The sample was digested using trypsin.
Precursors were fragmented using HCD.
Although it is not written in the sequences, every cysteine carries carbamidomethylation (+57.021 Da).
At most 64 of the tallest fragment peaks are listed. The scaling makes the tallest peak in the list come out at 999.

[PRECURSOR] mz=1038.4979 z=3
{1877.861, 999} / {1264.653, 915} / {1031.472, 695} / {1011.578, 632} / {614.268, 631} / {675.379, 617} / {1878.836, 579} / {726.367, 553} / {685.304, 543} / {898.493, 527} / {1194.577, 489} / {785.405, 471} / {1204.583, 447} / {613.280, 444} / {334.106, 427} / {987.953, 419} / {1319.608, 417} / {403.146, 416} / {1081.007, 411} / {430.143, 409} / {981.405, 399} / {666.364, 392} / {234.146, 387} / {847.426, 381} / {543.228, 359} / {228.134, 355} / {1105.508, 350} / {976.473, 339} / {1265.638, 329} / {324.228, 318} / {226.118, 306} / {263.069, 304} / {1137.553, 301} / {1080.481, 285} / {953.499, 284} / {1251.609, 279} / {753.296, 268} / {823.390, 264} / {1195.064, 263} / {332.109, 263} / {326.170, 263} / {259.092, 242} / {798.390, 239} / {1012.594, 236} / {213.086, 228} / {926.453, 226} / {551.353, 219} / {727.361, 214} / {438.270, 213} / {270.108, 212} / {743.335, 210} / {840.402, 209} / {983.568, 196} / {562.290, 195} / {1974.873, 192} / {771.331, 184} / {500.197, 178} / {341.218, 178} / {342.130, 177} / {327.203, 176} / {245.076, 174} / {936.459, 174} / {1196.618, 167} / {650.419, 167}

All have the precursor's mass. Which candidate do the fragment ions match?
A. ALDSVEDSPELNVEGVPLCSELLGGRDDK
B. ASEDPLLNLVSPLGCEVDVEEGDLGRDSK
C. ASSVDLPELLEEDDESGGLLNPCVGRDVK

B

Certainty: good
Explained peaks: 1877.86 y17, 1031.47 y19^2+, 675.38 y6, 726.37 b7, 1194.58 y22^2+, 1204.58 y11, 613.28 b6, 987.95 y18^2+, 1319.61 y12, 403.15 b4, 1081.01 y20^2+, 234.15 y2, 847.43 y8, 228.13 internal LN, 1105.51 y10, 976.47 y9, 324.23 internal PLL, 1137.55 y21^2+, 953.50 b9, 823.39 b8-17, 332.11 internal SED, 326.17 internal DPL, 259.09 internal EE, 213.09 internal DP, 551.35 internal PLLNL, 438.27 internal PLLN, 270.11 b3-18, 840.40 b8, 562.29 y5, 1974.87 y18, 500.20 b5, 341.22 internal LLN, 342.13 internal EDP, 327.20 internal NLV, 245.08 internal ED, 936.46 b9-17, 650.42 internal PLLNLV